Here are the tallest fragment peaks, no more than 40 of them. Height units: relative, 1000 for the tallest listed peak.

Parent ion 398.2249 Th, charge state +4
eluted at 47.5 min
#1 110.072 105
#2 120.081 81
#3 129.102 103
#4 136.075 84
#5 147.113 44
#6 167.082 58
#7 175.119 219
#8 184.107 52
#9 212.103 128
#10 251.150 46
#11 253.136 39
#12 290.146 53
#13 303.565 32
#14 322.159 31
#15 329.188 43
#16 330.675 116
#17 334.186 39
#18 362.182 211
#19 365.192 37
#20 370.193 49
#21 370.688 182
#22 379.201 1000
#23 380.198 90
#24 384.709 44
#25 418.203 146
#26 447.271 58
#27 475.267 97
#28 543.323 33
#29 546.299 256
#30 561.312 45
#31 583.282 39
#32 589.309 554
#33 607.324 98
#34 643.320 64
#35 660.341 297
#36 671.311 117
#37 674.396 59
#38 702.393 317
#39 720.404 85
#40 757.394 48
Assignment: ELHINLIPNKQDR 99%
PTMs: none
Formula: C69H116N22O21
Calculated mass: 1588.8685 Da
Error: +1.2 ppm
Intensity explained: 82%
Backbone bonds with an ion: 8 of 12
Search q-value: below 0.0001
Assignments:
mz,ion
110.072,imm. H
175.119,y(1)
184.107,int. PN-CO
212.103,int. PN
251.150,int. LH
253.136,y(6)^3+
290.146,y(2)
322.159,y(5)-NH3^2+
330.675,y(5)^2+
362.182,b(3)-H2O
365.192,int. HIN
370.193,y(6)-H2O^2+
370.688,y(6)-NH3^2+
379.201,y(6)^2+
418.203,y(3)
475.267,b(4)-H2O
546.299,y(4)
583.282,int. PNKQD
589.309,b(5)-H2O
607.324,b(5)
643.320,y(5)-NH3
660.341,y(5)
702.393,b(6)-H2O
720.404,b(6)
757.394,y(6)

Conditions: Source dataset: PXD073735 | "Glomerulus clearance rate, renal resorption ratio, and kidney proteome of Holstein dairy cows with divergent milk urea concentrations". The sample is from Bos taurus. Enzyme: trypsin. Spectra were acquired on Q Exactive HF.